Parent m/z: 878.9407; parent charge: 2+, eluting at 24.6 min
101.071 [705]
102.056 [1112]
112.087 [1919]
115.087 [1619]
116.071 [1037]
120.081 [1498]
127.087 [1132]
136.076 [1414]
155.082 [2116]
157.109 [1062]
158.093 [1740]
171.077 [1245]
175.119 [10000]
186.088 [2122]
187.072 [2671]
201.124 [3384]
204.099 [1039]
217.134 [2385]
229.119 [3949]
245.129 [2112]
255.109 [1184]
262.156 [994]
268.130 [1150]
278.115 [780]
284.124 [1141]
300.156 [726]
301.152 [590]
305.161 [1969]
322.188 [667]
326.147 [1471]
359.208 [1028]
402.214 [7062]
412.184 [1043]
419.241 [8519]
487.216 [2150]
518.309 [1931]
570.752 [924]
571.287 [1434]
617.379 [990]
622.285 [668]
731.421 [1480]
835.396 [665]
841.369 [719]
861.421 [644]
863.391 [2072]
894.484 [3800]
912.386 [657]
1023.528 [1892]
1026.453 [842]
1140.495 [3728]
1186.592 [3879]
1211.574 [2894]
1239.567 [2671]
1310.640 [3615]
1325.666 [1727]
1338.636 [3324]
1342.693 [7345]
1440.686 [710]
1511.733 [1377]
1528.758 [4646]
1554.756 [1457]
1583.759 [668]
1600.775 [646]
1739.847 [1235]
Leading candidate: VEADRYEYNVVPFR 0.99
PTMs: none
Monoisotopic mass: 1755.8580 Da
Error: +5.0 ppm
Matched intensity: 79%
Bonds covered: 12 of 13
Protein: Cartilage intermediate layer protein 2 (CILP2, F7CCP9)
Species: Equus caballus
Measured neutral mass: 1755.867 Da
Annotation: 102.056 imm. E, 112.087 imm. R-NH3, 120.081 imm. F, 136.076 imm. Y, 157.109 y1-H2O, 158.093 y1-NH3, 175.119 y1, 187.072 int AD, 201.124 a2, 217.134 int PF-CO, 229.119 b2, 245.129 int PF, 278.115 int YN, 300.156 b3, 305.161 y2-NH3, 322.188 y2, 402.214 y3-NH3, 419.241 y3, 518.309 y4, 570.752 b9++, 571.287 b5, 617.379 y5, 731.421 y6, 835.396 a7, 863.391 b7, 894.484 y7, 1023.528 y8, 1026.453 b8, 1140.495 b9, 1186.592 y9, 1211.574 a10, 1239.567 b10, 1310.640 a11, 1325.666 y10-NH3, 1338.636 b11, 1342.693 y10, 1440.686 y11-NH3, 1511.733 y12-NH3, 1528.758 y12

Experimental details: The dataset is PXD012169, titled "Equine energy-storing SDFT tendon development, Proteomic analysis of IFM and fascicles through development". Organism(s): Equus caballus. The sample: material: superficial digital flexor tendon fascicles; time: 1-2 years. The proteins were cleaved with trypsin. MS instrument: Q Exactive.